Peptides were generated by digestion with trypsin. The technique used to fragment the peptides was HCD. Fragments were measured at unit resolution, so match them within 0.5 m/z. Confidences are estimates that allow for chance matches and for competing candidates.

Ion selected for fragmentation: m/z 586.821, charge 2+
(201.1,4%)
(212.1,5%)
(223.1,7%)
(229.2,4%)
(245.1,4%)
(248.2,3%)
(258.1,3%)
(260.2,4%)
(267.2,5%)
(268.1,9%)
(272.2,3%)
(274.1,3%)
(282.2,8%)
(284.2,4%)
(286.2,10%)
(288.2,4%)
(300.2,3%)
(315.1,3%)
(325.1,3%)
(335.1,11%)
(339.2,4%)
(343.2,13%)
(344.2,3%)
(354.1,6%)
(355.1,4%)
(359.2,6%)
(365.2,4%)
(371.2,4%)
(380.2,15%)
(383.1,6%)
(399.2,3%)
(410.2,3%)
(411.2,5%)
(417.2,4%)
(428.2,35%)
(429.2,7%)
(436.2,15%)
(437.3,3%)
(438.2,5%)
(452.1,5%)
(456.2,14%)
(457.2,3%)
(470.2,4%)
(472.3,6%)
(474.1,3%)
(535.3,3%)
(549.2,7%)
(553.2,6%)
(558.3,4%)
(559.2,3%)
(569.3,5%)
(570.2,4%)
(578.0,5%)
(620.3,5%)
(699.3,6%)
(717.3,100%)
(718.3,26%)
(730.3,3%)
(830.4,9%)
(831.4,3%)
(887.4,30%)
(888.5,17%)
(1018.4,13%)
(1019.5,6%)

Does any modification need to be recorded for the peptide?
No modification to report.

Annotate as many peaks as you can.
248.2 = y2, 335.1 = y3, 436.2 = y4, 549.2 = y5, 620.3 = y6, 717.3 = y7, 830.4 = y8, 887.4 = y9, 1018.4 = y10, 286.2 = b3, 343.2 = b4, 456.2 = b5, 553.2 = b6, 699.3 = y7-H2O, 268.1 = b3-H2O, 325.1 = b4-H2O, 438.2 = b5-H2O, 535.3 = b6-H2O, 258.1 = a3, 315.1 = a4, 428.2 = a5, 437.3 = y4 M+1, 457.2 = b5 M+1, 718.3 = y7 M+1, 831.4 = y8 M+1, 888.5 = y9 M+1, 1019.5 = y10 M+1

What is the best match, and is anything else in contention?
GPMGLPALTSTK (high, 99%)

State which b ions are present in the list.
b3, b4, b5 and b6.

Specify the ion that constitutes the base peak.
m/z 717.3 = y7; the last 7 residues (PALTSTK), charge 1+.